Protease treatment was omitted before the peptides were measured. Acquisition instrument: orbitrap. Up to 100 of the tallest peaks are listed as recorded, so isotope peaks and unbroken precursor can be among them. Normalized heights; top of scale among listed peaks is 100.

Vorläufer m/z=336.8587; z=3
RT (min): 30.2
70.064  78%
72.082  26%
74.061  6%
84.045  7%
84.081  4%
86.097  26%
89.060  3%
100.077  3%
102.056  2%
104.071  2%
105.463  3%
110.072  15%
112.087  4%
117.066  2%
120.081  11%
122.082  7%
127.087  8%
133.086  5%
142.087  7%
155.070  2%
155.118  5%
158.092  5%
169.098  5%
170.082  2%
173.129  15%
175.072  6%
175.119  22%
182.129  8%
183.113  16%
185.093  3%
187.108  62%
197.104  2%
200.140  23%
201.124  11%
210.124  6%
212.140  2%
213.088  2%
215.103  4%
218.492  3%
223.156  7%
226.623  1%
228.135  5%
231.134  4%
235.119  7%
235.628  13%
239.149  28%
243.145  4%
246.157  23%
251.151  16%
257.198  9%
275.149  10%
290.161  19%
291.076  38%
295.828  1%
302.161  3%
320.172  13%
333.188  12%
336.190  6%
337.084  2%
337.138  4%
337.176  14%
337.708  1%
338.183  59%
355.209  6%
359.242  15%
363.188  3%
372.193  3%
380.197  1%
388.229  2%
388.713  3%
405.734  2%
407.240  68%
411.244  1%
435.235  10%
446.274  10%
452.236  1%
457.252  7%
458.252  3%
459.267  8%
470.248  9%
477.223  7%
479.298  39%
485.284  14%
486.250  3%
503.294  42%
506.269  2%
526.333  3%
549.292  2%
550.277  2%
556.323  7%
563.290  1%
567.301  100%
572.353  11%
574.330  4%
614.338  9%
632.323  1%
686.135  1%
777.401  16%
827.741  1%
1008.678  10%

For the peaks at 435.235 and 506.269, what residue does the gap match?
The gap amounts to 71.034; the matching residue is alanine (A) at residue mass 71.037.

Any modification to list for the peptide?
Nope.

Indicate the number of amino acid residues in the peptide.
It has 10 residues.

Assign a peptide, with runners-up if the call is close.
HISPAGSIAR
Confidence: confident, 99%

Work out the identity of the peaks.
  70.064 imm. P
  86.097 imm. L/I
  110.072 imm. H
  112.087 imm. R-NH3
  158.092 y1-NH3
  175.119 y1
  223.156 a2
  243.145 y5-H2O(2+)
  246.157 y2
  251.151 b2
  320.172 b3-H2O
  359.242 y3
  407.240 a4
  435.235 b4
  446.274 y4
  485.284 y5-H2O
  503.294 y5
  506.269 b5
  556.323 y6-H2O
  563.290 b6
  574.330 y6
  632.323 b7-H2O

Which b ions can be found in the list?
b2, b4, b5 and b6.

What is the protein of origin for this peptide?
Iron-responsive element-binding protein 2 (IREB2, P48200), residues 754 to 763.

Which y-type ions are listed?
y1, y2, y3, y4, y5 and y6.

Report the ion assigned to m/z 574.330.
m/z 574.330, ion y6, the last 6 residues (AGSIAR), charge 1+.